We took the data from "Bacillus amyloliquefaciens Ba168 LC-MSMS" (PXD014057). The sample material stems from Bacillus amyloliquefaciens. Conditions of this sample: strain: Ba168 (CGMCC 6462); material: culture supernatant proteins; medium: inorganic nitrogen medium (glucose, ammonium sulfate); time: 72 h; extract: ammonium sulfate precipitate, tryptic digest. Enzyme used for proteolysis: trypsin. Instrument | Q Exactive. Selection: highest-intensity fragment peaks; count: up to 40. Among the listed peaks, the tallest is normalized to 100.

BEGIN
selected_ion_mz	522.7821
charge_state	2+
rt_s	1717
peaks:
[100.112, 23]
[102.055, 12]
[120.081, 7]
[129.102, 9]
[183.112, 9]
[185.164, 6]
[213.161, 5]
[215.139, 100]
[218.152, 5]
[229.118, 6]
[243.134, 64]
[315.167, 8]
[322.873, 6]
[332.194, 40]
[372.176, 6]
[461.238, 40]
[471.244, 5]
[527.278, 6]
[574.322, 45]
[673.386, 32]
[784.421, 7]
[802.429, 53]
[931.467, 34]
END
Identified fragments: 102.06 Imm-E, 129.10 y1-H2O, 185.16 VI-CO internal, 213.16 VI internal, 215.14 a2, 218.15 y2, 229.12 EV internal, 243.13 b2, 315.17 y3-NH3, 332.19 y3, 372.18 b3, 461.24 y4, 471.24 b4, 574.32 y5, 673.39 y6, 784.42 y7-H2O, 802.43 y7, 931.47 y8
Rank 1: IEEVIENAK
How sure: confident, 99%
Lower-ranked matches: none
Calculated monoisotopic mass: 1043.5499 Da | Precursor error: -0.2 ppm | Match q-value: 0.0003 | Species: Bacillus amyloliquefaciens | Precursor neutral mass: 1043.550 Da